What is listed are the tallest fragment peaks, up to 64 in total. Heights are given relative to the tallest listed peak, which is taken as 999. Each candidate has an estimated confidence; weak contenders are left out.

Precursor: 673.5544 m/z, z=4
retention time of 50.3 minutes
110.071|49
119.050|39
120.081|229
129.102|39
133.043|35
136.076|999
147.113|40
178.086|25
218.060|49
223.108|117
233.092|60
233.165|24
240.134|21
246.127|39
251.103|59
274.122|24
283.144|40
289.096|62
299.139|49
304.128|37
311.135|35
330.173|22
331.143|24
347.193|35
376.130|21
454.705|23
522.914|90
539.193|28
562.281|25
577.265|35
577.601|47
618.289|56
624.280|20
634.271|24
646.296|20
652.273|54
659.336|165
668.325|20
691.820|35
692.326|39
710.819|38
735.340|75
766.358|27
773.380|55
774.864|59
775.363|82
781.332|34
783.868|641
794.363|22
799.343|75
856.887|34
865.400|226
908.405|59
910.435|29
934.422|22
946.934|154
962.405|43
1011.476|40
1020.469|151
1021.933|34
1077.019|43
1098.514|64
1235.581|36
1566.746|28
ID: YSAGC[Carbamidomethyl]IFYYPSFHSTHNPSQAEK - near certain
Modifications: carbamidomethylation on C5
Molecular formula: C122H167N31O37S
Calculated mass: 2690.1860 Da
Precursor mass error: +0.9 ppm
Bonds covered: 17 of 22
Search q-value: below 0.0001
Source protein: SEC24 homolog B, COPII coat complex component (Sec24b, Q80ZX0)
Position in protein: 866-888
Organism: Mus musculus
Measured neutral mass: 2690.188 Da
Residues whose order the peaks leave open: Y1-S2, A3-C5, S19-Q20, A21-E22
Annotated peaks: 110.071 imm. H; 120.081 imm. F; 129.102 y1-18; 133.043 imm. C(cam); 136.076 imm. Y; 147.113 y1; 218.060 internal-GC[Carbamidomethyl]; 223.108 a2; 233.092 b2-18; 246.127 internal-C[Carbamidomethyl]I-28; 251.103 b2; 274.122 internal-C[Carbamidomethyl]I; 289.096 internal-AGC[Carbamidomethyl]; 304.128 b3-18; 330.173 y6^2; 331.143 internal-GC[Carbamidomethyl]I; 347.193 y3; 376.130 internal-SAGC[Carbamidomethyl]; 522.914 y14^3; 539.193 b5; 562.281 y5; 577.265 y15^3; 577.601 y15^3 M+1; 618.289 y11^2; 624.280 a6; 634.271 b6-18; 652.273 b6; 659.336 y6; 691.820 y12^2; 692.326 y12^2 M+1; 735.340 y13^2; 773.380 y7; 774.864 y14-18^2; 775.363 y14-17^2; 781.332 b7-18; 783.868 y14^2; 799.343 b7; 856.887 y15-17^2; 865.400 y15^2; 910.435 y8; 946.934 y16^2; 962.405 b8; 1011.476 y9; 1020.469 y17^2; 1077.019 y18^2; 1098.514 y10; 1235.581 y11; 1566.746 y14

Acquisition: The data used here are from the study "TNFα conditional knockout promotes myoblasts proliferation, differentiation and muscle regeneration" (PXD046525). In terms of species, the sample is from Mus musculus. Conditions of this sample: material: primary myoblasts; genotype: floxed control (Tnf flox); time: 2 days differentiation; extract: cytoplasmic protein fraction. Protease for the digest: trypsin. Instrument and fragmentation method: Orbitrap Exploris 480, HCD.